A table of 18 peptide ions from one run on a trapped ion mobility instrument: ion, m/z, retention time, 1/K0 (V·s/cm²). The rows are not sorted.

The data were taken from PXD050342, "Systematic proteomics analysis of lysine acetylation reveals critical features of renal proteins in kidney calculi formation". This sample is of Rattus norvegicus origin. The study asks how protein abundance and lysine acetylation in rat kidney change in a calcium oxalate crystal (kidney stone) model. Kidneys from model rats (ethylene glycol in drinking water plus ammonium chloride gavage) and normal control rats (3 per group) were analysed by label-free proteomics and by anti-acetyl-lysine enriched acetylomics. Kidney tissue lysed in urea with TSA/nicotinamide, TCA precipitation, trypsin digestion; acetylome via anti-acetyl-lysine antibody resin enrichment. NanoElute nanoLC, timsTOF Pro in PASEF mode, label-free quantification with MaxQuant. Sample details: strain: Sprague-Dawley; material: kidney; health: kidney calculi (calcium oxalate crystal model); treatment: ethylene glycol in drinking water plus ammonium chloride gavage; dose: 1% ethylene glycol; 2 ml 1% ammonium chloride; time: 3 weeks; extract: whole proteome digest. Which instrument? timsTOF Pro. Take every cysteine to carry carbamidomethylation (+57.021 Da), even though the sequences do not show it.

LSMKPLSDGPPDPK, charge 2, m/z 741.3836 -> 1/K0 1.036, RT 31.9 min
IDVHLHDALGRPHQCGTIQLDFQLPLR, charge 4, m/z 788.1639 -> 1/K0 0.966, RT 68.8 min
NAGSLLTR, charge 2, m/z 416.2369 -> 1/K0 0.779, RT 18.6 min
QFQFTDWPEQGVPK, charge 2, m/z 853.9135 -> 1/K0 1.108, RT 65.5 min
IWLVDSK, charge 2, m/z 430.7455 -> 1/K0 0.805, RT 44.8 min
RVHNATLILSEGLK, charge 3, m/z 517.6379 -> 1/K0 0.851, RT 33.9 min
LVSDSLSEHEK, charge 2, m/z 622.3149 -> 1/K0 0.988, RT 12.5 min
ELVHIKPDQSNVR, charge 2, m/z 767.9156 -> 1/K0 1.057, RT 17.7 min
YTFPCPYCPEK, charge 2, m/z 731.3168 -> 1/K0 1.038, RT 45.3 min
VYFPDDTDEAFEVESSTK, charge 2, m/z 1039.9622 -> 1/K0 1.211, RT 59.6 min
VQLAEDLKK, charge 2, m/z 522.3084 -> 1/K0 0.894, RT 17.1 min
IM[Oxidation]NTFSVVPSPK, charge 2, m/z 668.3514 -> 1/K0 0.995, RT 47.9 min
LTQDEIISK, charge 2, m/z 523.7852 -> 1/K0 0.869, RT 21.6 min
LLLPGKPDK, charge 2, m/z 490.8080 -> 1/K0 0.866, RT 23.7 min
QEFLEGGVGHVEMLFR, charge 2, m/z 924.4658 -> 1/K0 1.199, RT 72.3 min
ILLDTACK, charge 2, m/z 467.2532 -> 1/K0 0.822, RT 26.8 min
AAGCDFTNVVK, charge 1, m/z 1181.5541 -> 1/K0 1.287, RT 30.6 min
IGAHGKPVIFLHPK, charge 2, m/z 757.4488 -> 1/K0 1.118, RT 21.5 min